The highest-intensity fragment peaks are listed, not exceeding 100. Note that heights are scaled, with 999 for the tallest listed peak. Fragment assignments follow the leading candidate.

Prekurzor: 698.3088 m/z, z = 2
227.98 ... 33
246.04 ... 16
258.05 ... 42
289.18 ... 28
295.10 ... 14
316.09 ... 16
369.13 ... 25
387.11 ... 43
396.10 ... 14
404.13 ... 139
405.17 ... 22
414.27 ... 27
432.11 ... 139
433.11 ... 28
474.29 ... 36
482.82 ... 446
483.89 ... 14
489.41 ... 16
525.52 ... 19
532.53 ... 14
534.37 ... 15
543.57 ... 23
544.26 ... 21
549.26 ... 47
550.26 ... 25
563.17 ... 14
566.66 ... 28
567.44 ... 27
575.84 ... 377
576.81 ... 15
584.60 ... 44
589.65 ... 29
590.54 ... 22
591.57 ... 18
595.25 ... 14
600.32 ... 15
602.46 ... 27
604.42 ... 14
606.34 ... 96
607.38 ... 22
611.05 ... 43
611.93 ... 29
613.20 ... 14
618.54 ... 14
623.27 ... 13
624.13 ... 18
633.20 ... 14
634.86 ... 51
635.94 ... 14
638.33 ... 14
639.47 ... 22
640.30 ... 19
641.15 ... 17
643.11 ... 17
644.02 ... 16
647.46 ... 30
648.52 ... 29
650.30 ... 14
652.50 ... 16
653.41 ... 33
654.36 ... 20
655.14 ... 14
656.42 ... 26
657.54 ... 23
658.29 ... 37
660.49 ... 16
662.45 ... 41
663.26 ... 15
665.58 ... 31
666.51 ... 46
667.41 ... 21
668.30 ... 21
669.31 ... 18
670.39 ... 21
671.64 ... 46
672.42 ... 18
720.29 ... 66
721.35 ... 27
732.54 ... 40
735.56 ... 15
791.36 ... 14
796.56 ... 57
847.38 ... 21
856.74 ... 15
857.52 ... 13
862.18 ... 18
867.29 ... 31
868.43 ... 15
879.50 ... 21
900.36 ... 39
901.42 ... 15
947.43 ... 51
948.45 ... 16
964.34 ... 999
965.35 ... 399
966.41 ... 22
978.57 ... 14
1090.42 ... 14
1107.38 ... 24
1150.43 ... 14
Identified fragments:
964.34,y9
482.82,y9²⁺
965.35,y9 iso1
575.84,y10²⁺
404.13,a4
432.11,b4
606.34,y6
720.29,y7
947.43,y9-NH3
549.26,y5
658.29,b6-H2O
227.98,b3-H2O
867.29,y8
289.18,y3
433.11,b4 iso1
721.35,y7 iso1
414.27,b4-H2O
1107.38,b10
607.38,y6 iso1
847.38,b8
948.45,y9-NH3 iso1
868.43,y8 iso1
ID: SSAWPM(ox)NGPYGGR
Confidence in the match: 99%
Theoretical neutral mass: 1394.6037 Da | Cleavages seen: 7 of 12 | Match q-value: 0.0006 | Stretches of unproven order: S1-A3, P9-Y10, G11-R13

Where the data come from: Sample source (organism): Trypanosoma cruzi Dm28c. For digestion, trypsin was used. Instrument | LTQ Orbitrap XL ETD. Expect fragment mass errors of up to 0.5 m/z.